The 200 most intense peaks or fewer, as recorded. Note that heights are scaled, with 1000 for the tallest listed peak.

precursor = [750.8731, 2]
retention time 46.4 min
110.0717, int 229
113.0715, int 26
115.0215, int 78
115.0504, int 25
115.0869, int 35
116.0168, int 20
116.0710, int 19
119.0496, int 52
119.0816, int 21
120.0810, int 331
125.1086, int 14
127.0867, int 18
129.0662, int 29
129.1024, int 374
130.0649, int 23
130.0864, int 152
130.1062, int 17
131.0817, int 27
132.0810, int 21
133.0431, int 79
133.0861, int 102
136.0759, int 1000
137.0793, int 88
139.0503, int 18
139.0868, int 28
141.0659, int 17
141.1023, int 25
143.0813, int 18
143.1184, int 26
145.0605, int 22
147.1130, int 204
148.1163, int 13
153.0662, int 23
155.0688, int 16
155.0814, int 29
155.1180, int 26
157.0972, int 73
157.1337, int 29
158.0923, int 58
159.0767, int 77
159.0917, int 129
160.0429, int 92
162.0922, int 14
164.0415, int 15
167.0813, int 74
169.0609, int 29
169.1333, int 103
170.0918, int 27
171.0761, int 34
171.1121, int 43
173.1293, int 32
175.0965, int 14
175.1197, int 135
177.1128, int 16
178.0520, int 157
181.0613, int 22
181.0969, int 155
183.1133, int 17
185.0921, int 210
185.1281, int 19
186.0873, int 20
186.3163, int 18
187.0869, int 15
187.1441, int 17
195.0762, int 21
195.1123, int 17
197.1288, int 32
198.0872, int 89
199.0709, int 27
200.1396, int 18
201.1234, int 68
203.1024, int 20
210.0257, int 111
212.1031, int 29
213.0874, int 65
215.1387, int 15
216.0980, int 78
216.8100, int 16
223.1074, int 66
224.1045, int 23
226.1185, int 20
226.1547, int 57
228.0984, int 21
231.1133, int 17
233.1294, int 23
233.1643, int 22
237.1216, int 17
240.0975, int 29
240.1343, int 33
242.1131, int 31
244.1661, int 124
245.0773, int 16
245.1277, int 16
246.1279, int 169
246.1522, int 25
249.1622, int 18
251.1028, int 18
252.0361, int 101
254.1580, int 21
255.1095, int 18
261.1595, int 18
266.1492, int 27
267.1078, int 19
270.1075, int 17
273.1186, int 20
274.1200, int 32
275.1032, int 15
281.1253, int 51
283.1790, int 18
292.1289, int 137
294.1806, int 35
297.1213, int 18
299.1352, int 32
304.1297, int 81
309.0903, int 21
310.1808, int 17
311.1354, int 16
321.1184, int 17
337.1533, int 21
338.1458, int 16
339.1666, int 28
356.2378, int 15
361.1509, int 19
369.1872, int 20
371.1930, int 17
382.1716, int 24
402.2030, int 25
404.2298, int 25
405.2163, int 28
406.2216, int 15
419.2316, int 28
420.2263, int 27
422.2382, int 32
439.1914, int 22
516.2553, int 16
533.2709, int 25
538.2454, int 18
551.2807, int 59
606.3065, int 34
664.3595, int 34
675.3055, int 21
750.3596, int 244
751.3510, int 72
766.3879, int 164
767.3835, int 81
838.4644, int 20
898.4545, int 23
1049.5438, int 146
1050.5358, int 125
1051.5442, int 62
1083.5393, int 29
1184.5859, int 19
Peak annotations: 147.1130 is y1 +K | 294.1806 is y2 +F | 422.2382 is y3 +Q | 551.2807 is y4 +E | 664.3595 is y5 +L | 1083.5393 is y9 | 1184.5859 is y10 +T | 115.0504 is b2 +GG | 216.0980 is b3 +T | 129.1024 is y1-H2O | 130.0864 is y1-NH3 | 404.2298 is y3-H2O | 405.2163 is y3-NH3 | 533.2709 is y4-H2O | 198.0872 is b3-H2O | 299.1352 is b4-H2O | 120.0810 is imm. F | 130.1062 is y1-H2O isotope | 148.1163 is y1 isotope | 406.2216 is y3-NH3 isotope
Match: GGTTTGSQFLEQFK
Posterior probability: 99%
Other contenders: nothing close
Modified residues: none; Theoretical neutral mass: 1499.7256 Da

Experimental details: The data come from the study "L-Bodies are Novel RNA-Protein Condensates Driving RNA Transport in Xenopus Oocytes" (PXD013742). The sample was sourced from Xenopus laevis. The study isolates L-bodies, RNA-protein condensates involved in RNA localization in Xenopus oocytes, and characterizes their proteome. Cross-linked stage II oocyte lysate was separated by size-exclusion chromatography, and void-volume fraction pools were immunoprecipitated with antibodies against an hnRNP protein or Staufen, or with control IgG, for LC-MS/MS. Sample conditions: material: oocyte lysate, cross-linked, size-exclusion void-volume fractions; time: stage II oocyte. Digestion enzyme: trypsin. MS/MS acquired on Q Exactive.